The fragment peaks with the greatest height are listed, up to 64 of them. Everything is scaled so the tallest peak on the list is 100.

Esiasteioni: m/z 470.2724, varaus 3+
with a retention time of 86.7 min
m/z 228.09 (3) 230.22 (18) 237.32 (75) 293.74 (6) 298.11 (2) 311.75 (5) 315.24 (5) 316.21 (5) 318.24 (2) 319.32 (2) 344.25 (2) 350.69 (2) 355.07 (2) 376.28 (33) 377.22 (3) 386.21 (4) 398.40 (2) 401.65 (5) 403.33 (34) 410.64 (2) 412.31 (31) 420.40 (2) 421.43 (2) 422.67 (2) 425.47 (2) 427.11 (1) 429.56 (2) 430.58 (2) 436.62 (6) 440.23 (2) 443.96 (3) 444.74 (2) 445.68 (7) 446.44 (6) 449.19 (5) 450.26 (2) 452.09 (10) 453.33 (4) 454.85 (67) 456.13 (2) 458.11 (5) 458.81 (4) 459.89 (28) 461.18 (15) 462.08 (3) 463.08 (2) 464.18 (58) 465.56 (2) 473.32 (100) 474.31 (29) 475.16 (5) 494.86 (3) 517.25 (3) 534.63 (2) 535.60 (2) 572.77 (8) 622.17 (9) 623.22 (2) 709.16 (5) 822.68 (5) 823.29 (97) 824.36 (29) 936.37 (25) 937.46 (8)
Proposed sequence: [TMT6plex]-NMFSNLPK[TMT6plex]
Conf.: near certain
Chemical formula: C58[13C]8H107N13[15N]2O16S; Precursor mass error: +0.3 ppm; Explained intensity: 70%; Backbone bonds with an ion: 5 of 7; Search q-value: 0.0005
Marked peaks:
* 473.32 = y2
* 823.29 = b5
* 237.32 = y2^2+
* 464.18 = prec-18^3+
* 403.33 = b5-18^2+
* 376.28 = y1
* 412.31 = b5^2+
* 474.31 = y2 M+1
* 824.36 = b5 M+1
* 459.89 = b6-18^2+
* 936.37 = b6
* 622.17 = b3
* 937.46 = b6 M+1
* 458.11 = b2-17
* 709.16 = b4
* 517.25 = b7^2+
* 377.22 = y1 M+1
* 623.22 = b3 M+1
* 355.07 = b4^2+

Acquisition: Sampled organism(s): Mus musculus. Peptides were generated by digestion with trypsin. The experiment used CID for fragmentation. The fragment scans are low resolution (about ±0.5 m/z).